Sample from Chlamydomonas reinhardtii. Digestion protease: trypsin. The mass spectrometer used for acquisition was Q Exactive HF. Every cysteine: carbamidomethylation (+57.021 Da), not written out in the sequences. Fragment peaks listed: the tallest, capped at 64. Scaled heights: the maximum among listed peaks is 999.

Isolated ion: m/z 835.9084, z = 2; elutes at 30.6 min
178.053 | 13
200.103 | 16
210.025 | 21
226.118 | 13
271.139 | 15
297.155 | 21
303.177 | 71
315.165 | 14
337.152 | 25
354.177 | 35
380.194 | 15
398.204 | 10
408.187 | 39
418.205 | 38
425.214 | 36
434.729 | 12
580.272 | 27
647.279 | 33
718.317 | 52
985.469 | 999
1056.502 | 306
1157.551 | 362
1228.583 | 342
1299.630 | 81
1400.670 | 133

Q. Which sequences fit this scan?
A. QAATAATAPAVAGGDDGAR [high]

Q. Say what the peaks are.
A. 200.10: b2 | 271.14: b3 | 303.18: y3 | 315.17: int. AATA | 354.18: b4-H2O | 418.21: y4 | 425.21: b5-H2O | 647.28: y7 | 718.32: y8 | 985.47: y11 | 1056.50: y12 | 1157.55: y13 | 1228.58: y14 | 1299.63: y15 | 1400.67: y16

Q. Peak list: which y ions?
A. y3, y4, y7, y8, y11, y12, y13, y14, y15 and y16.

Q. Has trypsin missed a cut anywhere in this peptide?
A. Zero missed sites.

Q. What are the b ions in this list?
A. b2 and b3.

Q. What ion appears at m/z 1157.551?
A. m/z 1157.551 corresponds to y13, i.e. the last 13 residues (TAPAVAGGDDGAR), charge 1+.